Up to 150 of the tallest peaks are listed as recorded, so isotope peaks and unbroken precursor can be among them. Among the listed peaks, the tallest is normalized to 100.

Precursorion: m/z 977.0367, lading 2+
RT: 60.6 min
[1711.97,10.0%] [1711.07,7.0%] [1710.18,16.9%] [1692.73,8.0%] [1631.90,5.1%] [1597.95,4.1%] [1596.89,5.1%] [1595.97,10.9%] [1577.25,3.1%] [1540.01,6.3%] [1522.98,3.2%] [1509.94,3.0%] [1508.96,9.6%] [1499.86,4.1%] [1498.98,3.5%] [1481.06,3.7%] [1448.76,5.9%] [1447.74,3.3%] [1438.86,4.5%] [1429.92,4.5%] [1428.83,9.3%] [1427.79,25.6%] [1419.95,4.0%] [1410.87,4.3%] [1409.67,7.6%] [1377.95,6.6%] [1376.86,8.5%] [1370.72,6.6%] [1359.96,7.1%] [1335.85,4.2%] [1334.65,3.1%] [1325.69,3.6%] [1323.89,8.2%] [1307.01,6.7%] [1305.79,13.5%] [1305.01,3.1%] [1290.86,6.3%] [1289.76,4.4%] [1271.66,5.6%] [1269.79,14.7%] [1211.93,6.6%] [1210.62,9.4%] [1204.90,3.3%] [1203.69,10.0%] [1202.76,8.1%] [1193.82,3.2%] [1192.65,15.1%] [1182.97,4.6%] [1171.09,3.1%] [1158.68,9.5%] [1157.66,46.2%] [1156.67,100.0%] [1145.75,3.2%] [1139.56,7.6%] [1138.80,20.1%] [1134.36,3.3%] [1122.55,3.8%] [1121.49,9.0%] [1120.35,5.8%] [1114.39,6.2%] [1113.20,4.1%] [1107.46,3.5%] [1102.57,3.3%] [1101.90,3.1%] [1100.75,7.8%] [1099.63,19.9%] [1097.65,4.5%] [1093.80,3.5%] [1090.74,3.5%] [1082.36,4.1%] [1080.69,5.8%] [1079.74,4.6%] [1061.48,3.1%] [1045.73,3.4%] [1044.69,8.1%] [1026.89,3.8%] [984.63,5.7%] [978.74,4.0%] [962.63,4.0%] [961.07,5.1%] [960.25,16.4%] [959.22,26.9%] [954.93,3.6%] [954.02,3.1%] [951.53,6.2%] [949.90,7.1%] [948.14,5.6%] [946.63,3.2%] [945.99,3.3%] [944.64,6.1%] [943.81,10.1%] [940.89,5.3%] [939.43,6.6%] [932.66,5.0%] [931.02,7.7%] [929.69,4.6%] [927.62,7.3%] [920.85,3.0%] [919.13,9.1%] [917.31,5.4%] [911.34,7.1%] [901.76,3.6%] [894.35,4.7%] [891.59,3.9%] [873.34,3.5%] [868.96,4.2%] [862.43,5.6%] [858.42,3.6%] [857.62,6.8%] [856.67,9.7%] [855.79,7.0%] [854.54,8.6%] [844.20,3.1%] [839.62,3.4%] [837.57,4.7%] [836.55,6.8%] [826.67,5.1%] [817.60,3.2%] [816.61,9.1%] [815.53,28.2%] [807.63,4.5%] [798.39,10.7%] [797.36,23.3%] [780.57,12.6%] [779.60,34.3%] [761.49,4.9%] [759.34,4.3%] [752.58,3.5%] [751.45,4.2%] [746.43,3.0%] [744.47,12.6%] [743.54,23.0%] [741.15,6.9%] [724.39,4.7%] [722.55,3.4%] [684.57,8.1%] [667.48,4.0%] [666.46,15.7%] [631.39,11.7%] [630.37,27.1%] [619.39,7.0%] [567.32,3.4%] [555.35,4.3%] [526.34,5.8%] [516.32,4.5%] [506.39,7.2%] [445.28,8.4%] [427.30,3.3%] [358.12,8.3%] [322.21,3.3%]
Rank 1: VLELAGTIGDGALINASNPK (confidence 99%)
Chemical formula: C85H145N23O29
Monoisotopic mass: 1952.0579 Da
Precursor error: +0.5 ppm
Share of listed intensity explained: 44%
Bonds covered: 13 of 19
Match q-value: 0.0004
Neutral mass: 1952.059 Da
Residues the ladder does not order: V1-A5, N18-K20
Fragment matches: 445.28 y4, 516.32 y5, 526.34 b5, 555.35 a6, 630.37 y6, 631.39 y6 isotope, 666.46 b7-18, 684.57 b7, 743.54 y7, 744.47 y7 isotope, 779.60 b8-18, 780.57 b8-18 isotope, 836.55 b9-18, 854.54 b9, 856.67 y8, 857.62 y8 isotope, 927.62 y9, 951.53 b10-18, 984.63 y10, 1097.65 b12, 1099.63 y11, 1100.75 y11 isotope, 1156.67 y12, 1157.66 y12 isotope, 1192.65 b13-18, 1193.82 b13-18 isotope, 1210.62 b13, 1269.79 y13, 1305.79 b14-18, 1323.89 b14, 1370.72 y14, 1427.79 y15, 1428.83 y15 isotope, 1508.96 b16, 1509.94 b16 isotope, 1595.97 b17, 1596.89 b17 isotope

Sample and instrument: The sample: run type: fraction series; organism: Methanosaeta and Candidatus Velamenicoccus archaeovorus (enrichment culture); material: cells; medium: methanogenic medium with limonene as carbon source; fraction: gel slice 01. The digestion used trypsin. The mass spectrometer used was LTQ Orbitrap Velos, with CID as the fragmentation method. The fragment scans are low resolution (about ±0.5 m/z).